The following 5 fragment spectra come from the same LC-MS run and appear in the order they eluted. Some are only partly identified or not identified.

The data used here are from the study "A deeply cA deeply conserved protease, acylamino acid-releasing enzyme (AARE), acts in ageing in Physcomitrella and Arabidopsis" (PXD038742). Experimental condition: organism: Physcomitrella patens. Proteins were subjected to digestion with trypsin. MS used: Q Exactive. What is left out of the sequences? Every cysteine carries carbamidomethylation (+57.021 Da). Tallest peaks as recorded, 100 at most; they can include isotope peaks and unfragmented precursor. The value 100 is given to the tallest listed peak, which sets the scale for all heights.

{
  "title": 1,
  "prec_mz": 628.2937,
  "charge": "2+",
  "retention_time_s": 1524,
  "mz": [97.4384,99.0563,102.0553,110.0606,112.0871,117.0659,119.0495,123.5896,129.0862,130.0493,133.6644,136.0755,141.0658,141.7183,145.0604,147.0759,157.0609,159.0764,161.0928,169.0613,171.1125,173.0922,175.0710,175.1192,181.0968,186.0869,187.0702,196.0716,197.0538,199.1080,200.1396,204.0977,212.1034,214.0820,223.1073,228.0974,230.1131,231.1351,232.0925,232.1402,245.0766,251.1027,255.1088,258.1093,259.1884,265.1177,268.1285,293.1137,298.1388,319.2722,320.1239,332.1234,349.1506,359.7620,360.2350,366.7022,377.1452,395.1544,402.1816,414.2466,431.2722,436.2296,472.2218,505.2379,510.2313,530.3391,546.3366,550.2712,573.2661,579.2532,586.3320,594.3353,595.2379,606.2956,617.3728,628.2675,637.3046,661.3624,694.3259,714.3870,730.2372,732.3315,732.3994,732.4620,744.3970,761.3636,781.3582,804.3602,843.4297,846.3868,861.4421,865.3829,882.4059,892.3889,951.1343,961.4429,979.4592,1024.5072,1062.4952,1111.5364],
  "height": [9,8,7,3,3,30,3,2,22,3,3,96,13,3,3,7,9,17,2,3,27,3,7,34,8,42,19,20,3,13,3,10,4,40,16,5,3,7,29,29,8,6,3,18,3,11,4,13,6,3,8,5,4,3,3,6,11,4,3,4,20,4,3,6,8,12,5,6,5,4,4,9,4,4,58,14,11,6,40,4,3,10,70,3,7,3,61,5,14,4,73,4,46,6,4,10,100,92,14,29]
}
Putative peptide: SSTPTSGSNFNR isolated at M+1 (0.99)
Chemical formula: C50H79N17O21
Monoisotopic mass: 1253.5636 Da
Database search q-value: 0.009
Source protein: ZFYVE26-like TPR repeats domain-containing protein (LOC112295824, A0A2K1IWX3)
Protein positions: 1820-1831
Measured neutral mass: 1254.573 Da (M+1 peak)
Peak identities: 112.09 [imm(R-NH3)]; 147.08 [a2]; 157.06 [b2-H2O]; 175.07 [b2]; 175.12 [y1]; 214.08 [int(SGS-H2O)]; 232.09 [int(SGS)]; 258.11 [b3-H2O]; 349.15 [int(SNF)]; 436.23 [y3]; 550.27 [y4]; 637.30 [y5]; 694.33 [y6]; 781.36 [y7]; 865.38 [y8-NH3]; 882.41 [y8]; 961.44 [y9-H2O]; 979.46 [y9]; 1062.50 [y10-H2O]

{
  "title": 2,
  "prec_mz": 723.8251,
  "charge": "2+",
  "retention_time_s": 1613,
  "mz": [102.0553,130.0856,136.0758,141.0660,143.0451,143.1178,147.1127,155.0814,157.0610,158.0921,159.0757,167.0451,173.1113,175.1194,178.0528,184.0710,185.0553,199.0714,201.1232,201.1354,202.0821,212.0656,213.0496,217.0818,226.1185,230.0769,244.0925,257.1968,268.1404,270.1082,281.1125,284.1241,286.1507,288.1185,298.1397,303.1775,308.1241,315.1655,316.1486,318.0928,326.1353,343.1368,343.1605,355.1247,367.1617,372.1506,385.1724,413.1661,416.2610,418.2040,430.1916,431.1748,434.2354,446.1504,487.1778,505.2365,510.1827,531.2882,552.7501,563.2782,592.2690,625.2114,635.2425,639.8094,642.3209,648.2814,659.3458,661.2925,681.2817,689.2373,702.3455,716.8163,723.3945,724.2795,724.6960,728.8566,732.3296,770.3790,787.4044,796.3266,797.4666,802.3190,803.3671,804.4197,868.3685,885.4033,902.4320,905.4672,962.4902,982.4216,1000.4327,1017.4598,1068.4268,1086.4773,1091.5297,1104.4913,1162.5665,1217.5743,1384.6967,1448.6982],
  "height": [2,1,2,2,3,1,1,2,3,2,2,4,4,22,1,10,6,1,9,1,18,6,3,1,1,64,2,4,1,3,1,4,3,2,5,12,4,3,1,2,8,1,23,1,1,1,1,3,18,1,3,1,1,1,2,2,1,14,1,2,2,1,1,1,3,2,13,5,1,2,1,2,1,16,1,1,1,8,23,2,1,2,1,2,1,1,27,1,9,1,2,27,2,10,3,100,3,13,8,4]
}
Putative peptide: NDISDDQQDIQR (0.99)
Chemical formula: C56H91N19O26
Monoisotopic mass: 1445.6383 Da
Precursor mass error: -1.8 ppm
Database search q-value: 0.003
Measured neutral mass: 1445.636 Da
Cleavage: one end was not made by the enzyme
Peak identities: 158.09 [y1-NH3]; 175.12 [y1]; 201.12 [int(IS)]; 202.08 [a2]; 212.07 [b2-H2O]; 213.05 [b2-NH3]; 230.08 [b2]; 244.09 [int(DQ)]; 286.15 [y2-NH3]; 298.14 [int(DIS-H2O)]; 303.18 [y2]; 315.17 [a3]; 316.15 [int(DIS)]; 318.09 [int(SDD)]; 326.14 [b3-NH3]; 343.16 [b3]; 372.15 [int(DQQ)]; 413.17 [b4-NH3]; 416.26 [y3]; 430.19 [b4]; 431.17 [int(DISD)]; 446.15 [int(SDDQ)]; 487.18 [int(DDQQ)]; 531.29 [y4]; 552.75 [y9++]; 642.32 [y5-NH3]; 659.35 [y5]; 770.38 [y6-NH3]; 787.40 [y6]; 885.40 [y7-NH3]; 902.43 [y7]; 1000.43 [y8-NH3]; 1017.46 [y8]; 1086.48 [y9-H2O]; 1104.49 [y9]; 1217.57 [y10]

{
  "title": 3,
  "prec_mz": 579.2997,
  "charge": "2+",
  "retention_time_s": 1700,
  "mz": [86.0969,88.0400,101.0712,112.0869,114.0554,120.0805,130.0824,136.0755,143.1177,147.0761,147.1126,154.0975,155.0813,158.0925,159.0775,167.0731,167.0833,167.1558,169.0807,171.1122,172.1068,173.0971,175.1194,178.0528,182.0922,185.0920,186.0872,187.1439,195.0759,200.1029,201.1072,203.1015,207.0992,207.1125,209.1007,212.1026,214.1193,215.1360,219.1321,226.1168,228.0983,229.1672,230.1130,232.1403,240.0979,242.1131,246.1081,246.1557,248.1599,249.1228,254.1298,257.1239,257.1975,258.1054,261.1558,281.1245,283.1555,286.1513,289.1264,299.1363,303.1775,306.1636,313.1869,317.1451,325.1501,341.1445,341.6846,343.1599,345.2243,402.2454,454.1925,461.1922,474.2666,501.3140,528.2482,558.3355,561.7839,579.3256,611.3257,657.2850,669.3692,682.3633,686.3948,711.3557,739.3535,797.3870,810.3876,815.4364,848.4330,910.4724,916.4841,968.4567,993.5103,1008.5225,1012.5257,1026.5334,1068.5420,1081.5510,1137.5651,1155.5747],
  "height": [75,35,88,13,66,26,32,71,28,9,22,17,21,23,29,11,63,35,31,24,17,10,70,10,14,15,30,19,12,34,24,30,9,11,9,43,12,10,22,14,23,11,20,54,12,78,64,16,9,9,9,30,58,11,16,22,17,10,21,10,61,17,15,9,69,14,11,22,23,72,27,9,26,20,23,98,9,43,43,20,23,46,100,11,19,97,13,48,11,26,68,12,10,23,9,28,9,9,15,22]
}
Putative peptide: SGTIDAHELGR isolated at M+2 (0.90)
Chemical formula: C47H78N16O18
Monoisotopic mass: 1154.5680 Da
Source protein: EF-hand domain-containing protein (LOC112286970, A0A2K1K331)
Protein positions: 154-164
Measured neutral mass: 1156.585 Da (M+2 peak)
Peak identities: 86.10 [imm(L/I)]; 88.04 [imm(D)]; 112.09 [imm(R-NH3)]; 158.09 [y1-NH3]; 175.12 [y1]; 228.10 [b3-H2O]; 232.14 [y2]; 246.11 [b3]; 306.16 [y5++]; 341.68 [y6++]; 345.22 [y3]; 474.27 [y4]; 611.33 [y5]; 682.36 [y6]; 797.39 [y7]; 910.47 [y8]; 993.51 [y9-H2O]; 1068.54 [y10]; 1155.57 [p]

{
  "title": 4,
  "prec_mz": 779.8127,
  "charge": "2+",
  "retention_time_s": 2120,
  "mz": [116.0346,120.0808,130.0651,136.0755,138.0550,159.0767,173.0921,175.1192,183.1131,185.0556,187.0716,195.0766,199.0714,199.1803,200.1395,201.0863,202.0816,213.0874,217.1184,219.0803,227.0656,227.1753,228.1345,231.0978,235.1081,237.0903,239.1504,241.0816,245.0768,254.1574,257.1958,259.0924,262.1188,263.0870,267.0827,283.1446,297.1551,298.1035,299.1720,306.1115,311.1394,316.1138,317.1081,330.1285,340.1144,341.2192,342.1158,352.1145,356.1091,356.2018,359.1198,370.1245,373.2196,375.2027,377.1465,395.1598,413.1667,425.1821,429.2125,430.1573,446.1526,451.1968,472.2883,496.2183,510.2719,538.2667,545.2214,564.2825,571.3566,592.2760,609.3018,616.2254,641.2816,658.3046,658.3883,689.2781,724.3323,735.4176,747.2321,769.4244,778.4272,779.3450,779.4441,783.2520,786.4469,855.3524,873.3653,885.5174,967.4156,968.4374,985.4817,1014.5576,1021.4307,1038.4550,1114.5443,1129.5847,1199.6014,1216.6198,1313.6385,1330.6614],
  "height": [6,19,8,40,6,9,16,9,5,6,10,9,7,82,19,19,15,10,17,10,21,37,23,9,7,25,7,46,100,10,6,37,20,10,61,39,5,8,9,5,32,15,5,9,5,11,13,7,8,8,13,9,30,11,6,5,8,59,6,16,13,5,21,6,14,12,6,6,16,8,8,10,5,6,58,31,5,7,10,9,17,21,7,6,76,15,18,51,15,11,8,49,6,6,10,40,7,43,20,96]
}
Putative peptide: YFNIADNEAEEED (0.60); or YFNIADQDAEEED (0.30)
Measured neutral mass: 1557.611 Da
Peak identities, assuming the first: 116.03 [y1-H2O]; 120.08 [imm(F)]; 136.08 [imm(Y)]; 245.08 [y2-H2O]; 263.09 [y2]; 283.14 [a2]; 311.14 [b2]; 425.18 [b3]; 510.27 [a4]; 538.27 [b4]; 592.28 [b5-NH3]; 609.30 [b5]; 724.33 [b6]; 967.42 [b8]; 1021.43 [b9-NH3]; 1038.46 [b9]

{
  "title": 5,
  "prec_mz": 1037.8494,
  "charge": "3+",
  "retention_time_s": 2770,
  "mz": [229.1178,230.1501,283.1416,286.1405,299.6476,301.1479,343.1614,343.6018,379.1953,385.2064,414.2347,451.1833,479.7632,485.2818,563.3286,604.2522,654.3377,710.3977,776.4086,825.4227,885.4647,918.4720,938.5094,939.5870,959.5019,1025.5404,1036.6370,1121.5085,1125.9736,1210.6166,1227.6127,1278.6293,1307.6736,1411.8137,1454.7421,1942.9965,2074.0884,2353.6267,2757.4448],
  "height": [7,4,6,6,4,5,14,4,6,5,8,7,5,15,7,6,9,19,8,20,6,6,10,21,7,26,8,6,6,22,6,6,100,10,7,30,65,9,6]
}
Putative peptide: LDNVSDDN[Deamidated]VTKLVDQFPGQSIDFFGALR (0.50); or LDNVSDDNVTKLVDQFPGQSIDFFGALR isolated at M+1 (0.20); or LDNVSDDNVTKLVDQ[Deamidated]FPGQSIDFFGALR (0.15)
Source protein: Ribulose bisphosphate carboxylase/oxygenase activase, chloroplastic (LOC112286590, A9TBP0)
Protein positions: 322-349
Measured neutral mass: 3110.526 Da
Peak identities, assuming the first: 229.12 [b2]; 230.15 [int(TK)]; 283.14 [int(PGQ)]; 301.15 [int(NVS)]; 343.16 [b3]; 563.33 [y5]; 654.34 [y12++]; 710.40 [y6]; 825.42 [y7]; 938.51 [y8]; 1025.54 [y9]; 1210.62 [y11]; 1307.67 [y12]; 1454.74 [y13]